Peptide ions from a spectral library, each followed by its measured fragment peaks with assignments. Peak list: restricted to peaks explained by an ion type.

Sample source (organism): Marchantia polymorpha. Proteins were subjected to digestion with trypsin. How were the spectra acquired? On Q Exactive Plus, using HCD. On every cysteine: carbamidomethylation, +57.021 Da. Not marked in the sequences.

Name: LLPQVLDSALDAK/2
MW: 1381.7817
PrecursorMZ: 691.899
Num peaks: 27
129.102 7 y1-H2O
130.086 3 y1-NH3
147.113 7 y1
185.164 10 VL-CO internal
198.123 9 PQ-CO internal
199.180 24 a2
200.139 3 y2-H2O
213.159 12 VL internal
218.149 18 y2
226.118 53 PQ internal
227.175 7 b2
325.186 23 PQV internal
333.175 5 y3
438.270 6 LPQV internal
521.281 6 y10-H2O(2+)
530.284 3 y10(2+)
553.295 6 PQVLD internal
569.808 3 y11-H2O(2+)
570.298 18 y11-NH3(2+)
578.812 100 y11(2+)
604.327 12 y6
719.354 16 y7
832.439 30 y8
931.507 44 y9
1042.542 5 y10-NH3
1059.569 10 y10
1156.620 24 y11
Probability: 0.99

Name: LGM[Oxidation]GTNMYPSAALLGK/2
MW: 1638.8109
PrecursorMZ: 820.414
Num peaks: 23
129.102 15 y1-H2O
130.086 7 y1-NH3
136.076 29 Y immonium
147.113 17 y1
171.112 9 b2
187.107 40 y2-NH3
204.134 33 y2
317.218 25 y3
318.148 10 b3
327.166 7 PSAA internal
430.300 14 y4
440.249 8 PSAAL internal
458.205 9 b5-H2O
501.338 9 y5
553.333 8 PSAALL internal
721.298 7 b7
756.460 100 y8
788.416 12 p-CH4SO(2+)
811.401 10 p-H2O(2+)
884.362 9 b8
919.522 49 y9
1050.572 14 y10
1322.675 20 y13
Probability: 0.99